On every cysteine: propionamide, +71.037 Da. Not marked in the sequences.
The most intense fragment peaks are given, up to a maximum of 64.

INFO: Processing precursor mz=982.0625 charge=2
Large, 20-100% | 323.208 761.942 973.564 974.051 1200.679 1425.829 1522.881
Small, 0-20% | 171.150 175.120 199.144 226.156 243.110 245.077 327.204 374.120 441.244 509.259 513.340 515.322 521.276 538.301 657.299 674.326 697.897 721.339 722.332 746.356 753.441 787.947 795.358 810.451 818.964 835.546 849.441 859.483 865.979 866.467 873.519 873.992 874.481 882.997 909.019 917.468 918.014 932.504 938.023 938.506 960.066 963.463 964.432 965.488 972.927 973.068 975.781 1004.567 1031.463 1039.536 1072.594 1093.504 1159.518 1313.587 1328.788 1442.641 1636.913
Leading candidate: VVQNPPKPVMTTRPTAVK
Probability: 0.99
Chemical formula: C87H151N25O24S
Theoretical neutral mass: 1962.1085 Da
Precursor error: +1.0 ppm
Bonds covered: 11 of 17
From protein: Formin-binding protein 4 (FNBP4, Q8N3X1)
Protein positions: 85-102
Species: Homo sapiens
Stretches of unproven order: P8-V9, T11-R13, P14-A16
Annotation: 761.942: y14++, 1200.679: y11+, 1522.881: y14+, 1425.829: y13+, 973.564: precursor-NH3++, 323.208: int PPK, 818.964: y15++, 874.481: y16-NH3++, 327.204: b3+, 882.997: y16++, 243.110: int QN, 810.451: y15-NH3++, 441.244: b4+, 909.019: b17++, 1636.913: y15+, 859.483: b16++, 1004.567: y9+, 873.992: y16-H2O++, 199.144: b2+, 1328.788: y12+, 515.322: y5+, 171.150: a2+, 1072.594: b10-H2O+, 226.156: int PK, 873.519: y8+, 521.276: b5-NH3+, 538.301: b5+, 973.068: precursor-H2O++, 753.441: y14-NH3++

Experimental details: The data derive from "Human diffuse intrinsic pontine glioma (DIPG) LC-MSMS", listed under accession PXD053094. Sample organism: Homo sapiens. Recorded for this sample: material: anti-Flag immunoprecipitate from whole-cell lysate; extract: Flag affinity pull-down, SDS-PAGE gel bands. Digested with trypsin. MS instrument: Q Exactive HF | fragmentation: HCD.